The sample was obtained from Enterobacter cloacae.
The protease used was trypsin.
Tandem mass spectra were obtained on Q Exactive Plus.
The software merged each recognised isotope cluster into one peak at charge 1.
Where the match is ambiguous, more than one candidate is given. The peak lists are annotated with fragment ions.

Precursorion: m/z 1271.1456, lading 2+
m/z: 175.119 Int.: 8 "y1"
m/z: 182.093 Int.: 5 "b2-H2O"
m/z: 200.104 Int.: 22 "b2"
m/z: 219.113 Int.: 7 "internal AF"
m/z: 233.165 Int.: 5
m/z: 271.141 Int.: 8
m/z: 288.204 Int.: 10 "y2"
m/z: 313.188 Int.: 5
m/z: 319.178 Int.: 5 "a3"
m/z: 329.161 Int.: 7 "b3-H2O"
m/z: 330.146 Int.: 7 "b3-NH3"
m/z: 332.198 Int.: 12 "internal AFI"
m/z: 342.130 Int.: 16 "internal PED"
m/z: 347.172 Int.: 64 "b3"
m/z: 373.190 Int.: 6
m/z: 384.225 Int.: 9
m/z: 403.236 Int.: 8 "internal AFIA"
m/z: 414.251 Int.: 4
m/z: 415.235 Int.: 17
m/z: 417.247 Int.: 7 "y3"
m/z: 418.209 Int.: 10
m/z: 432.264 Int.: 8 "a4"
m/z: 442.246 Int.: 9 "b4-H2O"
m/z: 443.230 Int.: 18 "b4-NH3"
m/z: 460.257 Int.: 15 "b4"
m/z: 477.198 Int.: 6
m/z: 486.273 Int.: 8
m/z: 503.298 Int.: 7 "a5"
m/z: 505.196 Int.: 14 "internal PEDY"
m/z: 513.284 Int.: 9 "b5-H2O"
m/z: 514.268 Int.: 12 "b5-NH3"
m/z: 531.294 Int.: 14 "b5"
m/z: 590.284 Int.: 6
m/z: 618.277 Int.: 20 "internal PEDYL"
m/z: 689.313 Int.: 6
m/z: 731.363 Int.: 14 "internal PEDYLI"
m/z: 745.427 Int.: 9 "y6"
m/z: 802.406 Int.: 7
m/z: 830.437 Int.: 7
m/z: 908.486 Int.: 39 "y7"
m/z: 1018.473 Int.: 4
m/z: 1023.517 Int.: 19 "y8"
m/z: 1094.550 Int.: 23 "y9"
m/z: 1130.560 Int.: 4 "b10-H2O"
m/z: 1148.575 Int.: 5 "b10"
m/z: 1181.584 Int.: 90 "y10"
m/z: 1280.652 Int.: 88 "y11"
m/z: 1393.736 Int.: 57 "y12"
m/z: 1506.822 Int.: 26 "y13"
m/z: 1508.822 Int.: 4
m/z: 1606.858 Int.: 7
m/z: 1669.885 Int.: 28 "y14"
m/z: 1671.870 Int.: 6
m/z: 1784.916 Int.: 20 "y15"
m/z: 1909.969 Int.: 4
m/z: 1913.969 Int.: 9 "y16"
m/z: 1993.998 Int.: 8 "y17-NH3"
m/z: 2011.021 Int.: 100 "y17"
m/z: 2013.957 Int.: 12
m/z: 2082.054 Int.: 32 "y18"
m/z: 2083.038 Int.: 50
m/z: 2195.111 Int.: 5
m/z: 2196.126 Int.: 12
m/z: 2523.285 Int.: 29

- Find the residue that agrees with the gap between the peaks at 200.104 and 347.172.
  Peak-to-peak difference 147.068; matches phenylalanine (F), residue mass 147.068.

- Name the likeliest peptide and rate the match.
  QAFIAPEDYLIVSADYSQIELR
Conf.: almost certain, 99%

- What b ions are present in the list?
  b2, b3, b4, b5 and b10.

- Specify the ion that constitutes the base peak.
  Identity of m/z 2011.021: y17 - the last 17 residues (PEDYLIVSADYSQIELR), charge 1+.

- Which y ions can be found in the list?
  y1, y2, y3, y6, y7, y8, y9, y10, y11, y12, y13, y14, y15, y16, y17 and y18.

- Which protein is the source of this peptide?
  DNA polymerase I (polA, A0A330G2H9), residues 694 to 715.